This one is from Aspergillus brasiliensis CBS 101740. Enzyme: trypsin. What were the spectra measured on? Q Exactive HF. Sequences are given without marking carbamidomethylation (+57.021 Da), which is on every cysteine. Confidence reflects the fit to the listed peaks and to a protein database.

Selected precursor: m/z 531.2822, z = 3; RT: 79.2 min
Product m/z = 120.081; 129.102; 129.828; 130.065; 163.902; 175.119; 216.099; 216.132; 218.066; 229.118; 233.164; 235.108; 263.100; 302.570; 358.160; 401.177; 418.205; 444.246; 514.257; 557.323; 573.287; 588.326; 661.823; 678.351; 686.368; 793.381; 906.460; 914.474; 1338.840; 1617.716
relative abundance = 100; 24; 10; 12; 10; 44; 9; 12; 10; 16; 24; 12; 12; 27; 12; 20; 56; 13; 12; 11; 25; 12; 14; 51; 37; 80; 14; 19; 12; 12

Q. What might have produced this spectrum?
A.
- SKIDELLDFINER (prob. 99%)

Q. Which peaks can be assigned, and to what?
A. y1+ (175.12), y3+ (418.21), y5+ (678.35), y6+ (793.38), y7+ (906.46), b2+ (216.13), b4+ (444.25), b5+ (573.29), b6+ (686.37), b8+ (914.47), y3-NH3+ (401.18), y4-NH3+ (514.26), internal ID (229.12), internal DF-CO (235.11), internal DF (263.10), internal IDE (358.16), Imm-F (120.08)

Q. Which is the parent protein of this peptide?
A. Structural maintenance of chromosomes protein (ASPBRDRAFT_51932, A0A1L9UXG0), residues 187 to 199.

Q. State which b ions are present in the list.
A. b2, b4, b5, b6 and b8.

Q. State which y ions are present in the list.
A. y1, y3, y5, y6 and y7.

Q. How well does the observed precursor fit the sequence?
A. Calculated m/z 531.2824 implies an error of -0.4 ppm.